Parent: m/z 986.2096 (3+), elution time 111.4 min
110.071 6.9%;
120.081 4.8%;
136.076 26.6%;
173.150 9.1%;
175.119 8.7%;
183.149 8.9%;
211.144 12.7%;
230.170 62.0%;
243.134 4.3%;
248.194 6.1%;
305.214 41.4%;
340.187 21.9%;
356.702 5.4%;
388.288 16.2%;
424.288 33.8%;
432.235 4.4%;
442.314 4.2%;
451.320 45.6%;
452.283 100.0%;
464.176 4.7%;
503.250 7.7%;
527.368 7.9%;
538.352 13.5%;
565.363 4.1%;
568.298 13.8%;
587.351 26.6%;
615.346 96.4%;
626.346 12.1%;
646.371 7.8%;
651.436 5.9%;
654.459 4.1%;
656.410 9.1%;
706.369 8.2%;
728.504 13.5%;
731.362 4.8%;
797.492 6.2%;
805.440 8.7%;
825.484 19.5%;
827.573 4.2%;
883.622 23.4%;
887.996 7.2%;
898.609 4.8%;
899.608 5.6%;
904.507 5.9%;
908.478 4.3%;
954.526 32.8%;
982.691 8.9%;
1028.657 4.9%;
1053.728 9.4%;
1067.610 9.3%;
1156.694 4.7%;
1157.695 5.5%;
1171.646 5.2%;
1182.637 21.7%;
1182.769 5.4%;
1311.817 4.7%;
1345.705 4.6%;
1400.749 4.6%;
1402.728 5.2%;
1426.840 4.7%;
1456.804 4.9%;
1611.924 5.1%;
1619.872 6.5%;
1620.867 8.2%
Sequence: [+304.2071]-FYPLEIDYGQDEEAVK[+304.2071]K[+304.2071]
Estimated probability: 99%
Other candidates: none close
Modified residues: a TMTpro tag on the N-terminus, a TMTpro tag on K16 and a TMTpro tag on K17
Formula: C118[13C]21H213N23[15N]6O40
Theoretical neutral mass: 2955.6051 Da
Share of listed intensity explained: 71%
Cleavages seen: 15 of 16
Order not shown by the fragments: P3-L4
Interpreted peaks:
imm(F)	120.08
imm(Y)	136.08
internal PL-CO	183.15
internal PL	211.14
internal LE	243.13
cleaved tag	305.21
internal PLE	340.19
a1	424.29
y2 2+	442.31
y1	451.32
b1	452.28
internal DYGQ	464.18
internal YPLE	503.25
y4 2+	527.37
internal PLEID	568.30
a2	587.35
b2	615.35
y6 2+	656.41
internal PLEIDY	731.36
a4	797.49
b4	825.48
y2	883.62
y10 2+	888.00
b5	954.53
y3	982.69
y4	1053.73
b6	1067.61
y15 2+	1171.65
b7	1182.64
y5	1182.77
y6	1311.82
b8	1345.71
b9	1402.73
y7	1426.84
y9	1611.92

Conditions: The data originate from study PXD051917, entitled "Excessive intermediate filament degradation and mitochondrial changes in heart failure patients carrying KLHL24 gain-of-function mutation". Sample source (organism): Homo sapiens. The proteins had been digested by trypsin. Spectra from Orbitrap Exploris 480, fragmentation method HCD.